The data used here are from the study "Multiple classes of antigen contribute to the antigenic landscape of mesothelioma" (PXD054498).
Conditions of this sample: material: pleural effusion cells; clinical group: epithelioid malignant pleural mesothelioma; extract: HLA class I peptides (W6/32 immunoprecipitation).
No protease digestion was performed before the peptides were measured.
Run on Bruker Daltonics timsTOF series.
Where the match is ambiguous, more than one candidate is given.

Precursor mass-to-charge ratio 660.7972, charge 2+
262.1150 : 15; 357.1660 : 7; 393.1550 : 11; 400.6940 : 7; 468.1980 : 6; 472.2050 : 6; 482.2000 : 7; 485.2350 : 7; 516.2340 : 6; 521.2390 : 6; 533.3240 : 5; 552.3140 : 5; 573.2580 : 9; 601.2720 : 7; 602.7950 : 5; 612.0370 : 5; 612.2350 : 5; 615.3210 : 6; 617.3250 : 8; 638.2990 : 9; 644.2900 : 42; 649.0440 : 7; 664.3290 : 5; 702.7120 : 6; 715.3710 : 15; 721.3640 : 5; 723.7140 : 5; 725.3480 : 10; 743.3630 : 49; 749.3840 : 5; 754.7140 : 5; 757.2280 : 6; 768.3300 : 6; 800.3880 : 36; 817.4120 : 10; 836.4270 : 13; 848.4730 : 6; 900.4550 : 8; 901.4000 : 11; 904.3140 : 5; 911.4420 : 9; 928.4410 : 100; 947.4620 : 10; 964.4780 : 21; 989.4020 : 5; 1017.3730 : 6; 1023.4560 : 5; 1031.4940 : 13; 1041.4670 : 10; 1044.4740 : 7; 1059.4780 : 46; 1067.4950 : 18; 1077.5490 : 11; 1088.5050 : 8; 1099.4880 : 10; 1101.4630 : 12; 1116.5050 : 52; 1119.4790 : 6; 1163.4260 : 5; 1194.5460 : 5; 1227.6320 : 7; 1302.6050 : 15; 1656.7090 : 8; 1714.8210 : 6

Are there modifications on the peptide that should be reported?
No, there is none to report.

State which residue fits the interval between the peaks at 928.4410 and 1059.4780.
The distance between the peaks is 131.0370, which fits the residue mass of methionine (M), 131.0405.

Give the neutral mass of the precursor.
That works out to 1319.580 Da: (m/z − 1.00728) × 2.

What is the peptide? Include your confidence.
EARESAVGQMGW
How sure: confident

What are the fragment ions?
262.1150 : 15 y2; 357.1660 : 7 none; 393.1550 : 11 y3; 400.6940 : 7 b8^2; 468.1980 : 6 none; 472.2050 : 6 none; 482.2000 : 7 none; 485.2350 : 7 none; 516.2340 : 6 none; 521.2390 : 6 b10-H2O^2; 533.3240 : 5 none; 552.3140 : 5 none; 573.2580 : 9 b5; 601.2720 : 7 none; 602.7950 : 5 none; 612.0370 : 5 none; 612.2350 : 5 none; 615.3210 : 6 none; 617.3250 : 8 none; 638.2990 : 9 none; 644.2900 : 42 b6; 649.0440 : 7 none; 664.3290 : 5 none; 702.7120 : 6 none; 715.3710 : 15 a7; 721.3640 : 5 none; 723.7140 : 5 none; 725.3480 : 10 b7-H2O; 743.3630 : 49 b7; 749.3840 : 5 none; 754.7140 : 5 none; 757.2280 : 6 none; 768.3300 : 6 none; 800.3880 : 36 b8; 817.4120 : 10 none; 836.4270 : 13 none; 848.4730 : 6 none; 900.4550 : 8 a9; 901.4000 : 11 none; 904.3140 : 5 none; 911.4420 : 9 none; 928.4410 : 100 b9; 947.4620 : 10 none; 964.4780 : 21 none; 989.4020 : 5 none; 1017.3730 : 6 none; 1023.4560 : 5 none; 1031.4940 : 13 a10; 1041.4670 : 10 b10-H2O; 1044.4740 : 7 none; 1059.4780 : 46 b10; 1067.4950 : 18 none; 1077.5490 : 11 none; 1088.5050 : 8 a11; 1099.4880 : 10 b11-NH3; 1101.4630 : 12 none; 1116.5050 : 52 b11; 1119.4790 : 6 none; 1163.4260 : 5 none; 1194.5460 : 5 none; 1227.6320 : 7 none; 1302.6050 : 15 none; 1656.7090 : 8 none; 1714.8210 : 6 none

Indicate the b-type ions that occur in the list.
b5, b6, b7, b8, b9, b10 and b11.

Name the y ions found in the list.
y2 and y3.

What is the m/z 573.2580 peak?
Peak at m/z 573.2580, assigned b5: the first 5 residues (EARES), charge 1+.

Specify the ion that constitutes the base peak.
That's b9 at m/z 928.4410, in other words the first 9 residues (EARESAVGQ), charge 1+.